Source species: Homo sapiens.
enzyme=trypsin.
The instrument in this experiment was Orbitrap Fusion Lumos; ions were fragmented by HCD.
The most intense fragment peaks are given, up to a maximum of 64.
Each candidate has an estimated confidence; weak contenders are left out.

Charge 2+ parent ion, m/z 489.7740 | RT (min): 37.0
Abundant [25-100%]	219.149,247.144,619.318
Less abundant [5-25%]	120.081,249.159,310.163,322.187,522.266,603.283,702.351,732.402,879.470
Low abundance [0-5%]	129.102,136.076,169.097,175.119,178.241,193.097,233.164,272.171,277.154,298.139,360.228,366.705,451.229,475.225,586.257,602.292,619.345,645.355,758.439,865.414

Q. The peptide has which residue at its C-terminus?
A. R, arginine.

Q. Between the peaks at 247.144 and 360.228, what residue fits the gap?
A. The gap is 113.084, which matches leucine or isoleucine (L/I), residue mass 113.084.

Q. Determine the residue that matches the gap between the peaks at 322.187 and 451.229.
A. The distance between the peaks is 129.042, which fits the residue mass of glutamate (E), 129.043.

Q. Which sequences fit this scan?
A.
1) VFIPAEFR [0.99]

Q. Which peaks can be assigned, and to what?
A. 120.081 [imm. F]; 169.097 [int PA]; 175.119 [y1]; 219.149 [a2]; 247.144 [b2]; 298.139 [int PAE]; 310.163 [y5++]; 322.187 [y2]; 360.228 [b3]; 366.705 [y6++]; 451.229 [y3]; 522.266 [y4]; 602.292 [y5-NH3]; 619.318 [y5]; 732.402 [y6]; 879.470 [y7]